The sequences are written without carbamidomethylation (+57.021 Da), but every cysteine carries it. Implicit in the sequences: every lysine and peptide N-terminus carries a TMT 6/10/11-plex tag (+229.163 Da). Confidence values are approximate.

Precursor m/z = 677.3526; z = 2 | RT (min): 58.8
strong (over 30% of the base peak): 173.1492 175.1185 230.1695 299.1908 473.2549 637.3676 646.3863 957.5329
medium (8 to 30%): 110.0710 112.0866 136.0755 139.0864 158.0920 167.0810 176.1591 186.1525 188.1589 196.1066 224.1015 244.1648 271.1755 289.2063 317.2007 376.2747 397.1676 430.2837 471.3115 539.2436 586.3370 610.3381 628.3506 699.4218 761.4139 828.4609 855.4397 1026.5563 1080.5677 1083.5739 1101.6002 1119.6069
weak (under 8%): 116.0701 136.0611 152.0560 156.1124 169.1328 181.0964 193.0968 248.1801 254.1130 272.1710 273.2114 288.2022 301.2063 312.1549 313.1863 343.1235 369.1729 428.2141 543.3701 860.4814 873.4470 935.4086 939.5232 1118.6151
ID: S(ph)PVDSGTILR
Chance of being right: 0.99
PTMs: phosphorylation on S1
Chemical formula: C52[13C]4H98N14[15N]O21P
Precursor error: +0.2 ppm
Intensity explained: 38%
Bond coverage: 6 of 9
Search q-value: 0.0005
Source protein: Centromere protein F (CENPF, P49454)
Residues: 3054-3063
Measured neutral mass: 1352.691 Da
Order not fixed by the main ion series: S5-I8
Marked peaks:
y1+ 175.12
y2+ 288.20
y6+ 646.39
y7+ 761.41
y8+ 860.48
y9+ 957.53
b1+ 397.17
y1-NH3+ 158.09
y2-NH3+ 271.18
y9-H2O+ 939.52
b4-H3PO4+ 610.34
b7-H3PO4+ 855.44
b7-H2O+ 935.41
a1+ 369.17
internal PVD 312.15
Imm-R-NH3 112.09
whole tag 230.17

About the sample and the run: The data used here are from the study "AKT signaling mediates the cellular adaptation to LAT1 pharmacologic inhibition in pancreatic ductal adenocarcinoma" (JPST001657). The sample material stems from Homo sapiens. Protein cleavage by trypsin. Which instrument? Q Exactive.